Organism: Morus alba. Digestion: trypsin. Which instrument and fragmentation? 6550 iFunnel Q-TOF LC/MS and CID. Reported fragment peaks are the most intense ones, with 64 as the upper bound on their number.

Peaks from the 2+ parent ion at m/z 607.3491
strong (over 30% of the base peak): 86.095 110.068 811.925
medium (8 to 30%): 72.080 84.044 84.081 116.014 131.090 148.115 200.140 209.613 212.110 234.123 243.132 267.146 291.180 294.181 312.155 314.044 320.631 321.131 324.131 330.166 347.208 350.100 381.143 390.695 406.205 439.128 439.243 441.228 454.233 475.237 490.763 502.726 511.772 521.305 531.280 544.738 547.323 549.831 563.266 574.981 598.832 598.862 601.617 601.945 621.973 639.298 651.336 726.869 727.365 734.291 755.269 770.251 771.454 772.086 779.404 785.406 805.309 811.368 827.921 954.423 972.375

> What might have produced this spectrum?
1. DTLLHLGGLFK (confidence 98%)

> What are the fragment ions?
86.095 Imm-L/I, 330.166 b3, 294.181 y2, 84.081 Imm-K-NH3, 598.832 p-NH3^2, 771.454 y7, 549.831 y10^2, 521.305 y5, 312.155 b3-H2O